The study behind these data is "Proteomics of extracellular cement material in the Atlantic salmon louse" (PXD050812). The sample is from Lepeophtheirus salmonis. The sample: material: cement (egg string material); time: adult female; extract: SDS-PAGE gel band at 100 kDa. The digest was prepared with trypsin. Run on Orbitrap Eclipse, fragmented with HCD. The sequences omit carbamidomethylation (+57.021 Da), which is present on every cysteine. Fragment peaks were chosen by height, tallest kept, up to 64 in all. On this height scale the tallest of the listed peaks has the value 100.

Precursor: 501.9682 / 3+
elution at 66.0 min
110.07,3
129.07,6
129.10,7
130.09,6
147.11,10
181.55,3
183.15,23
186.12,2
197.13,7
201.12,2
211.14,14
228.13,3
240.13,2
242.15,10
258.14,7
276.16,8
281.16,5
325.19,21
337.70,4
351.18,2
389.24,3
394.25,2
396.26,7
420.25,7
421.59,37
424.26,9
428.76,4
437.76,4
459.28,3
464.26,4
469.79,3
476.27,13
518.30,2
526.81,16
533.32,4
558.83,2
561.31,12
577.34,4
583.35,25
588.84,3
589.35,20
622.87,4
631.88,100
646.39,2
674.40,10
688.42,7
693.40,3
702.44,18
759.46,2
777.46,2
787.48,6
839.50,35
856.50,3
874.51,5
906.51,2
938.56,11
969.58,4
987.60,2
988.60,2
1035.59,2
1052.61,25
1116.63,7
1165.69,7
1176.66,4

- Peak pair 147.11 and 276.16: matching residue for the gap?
  The match is glutamate (E): gap 129.05, residue mass 129.04.

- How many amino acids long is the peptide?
  14 amino acid residues.

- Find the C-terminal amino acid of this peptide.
  Residue: lysine (K).

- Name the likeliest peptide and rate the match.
  - GALPLNVHILSLEK (very strong, 99%)

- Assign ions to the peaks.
  y11++	631.88
y11+++	421.59
y7	839.50
y9	1052.61
y10++	583.35
internal-LP-CO	183.15
internal-PLN	325.19
y5	589.35
y6	702.44
y9++	526.81
internal-LP	211.14
y4	476.27
internal-PLNVH	561.31
y8	938.56
y1	147.11
b3	242.15
internal-PLNVHI	674.40
internal-PLNV	424.26
y2	276.16
y7++	420.25
y12++	688.42
y1-H2O	129.10
y2-H2O	258.14
y10	1165.69
b2	129.07
y1-NH3	130.09
y11-H2O++	622.87
internal-LNVH	464.26
H immonium	110.07
y3	389.24
y8++	469.79
internal-LN	228.13
y12+++	459.28
internal-NVH	351.18
y9-NH3++	518.30
internal-LS	201.12
y9-NH3	1035.59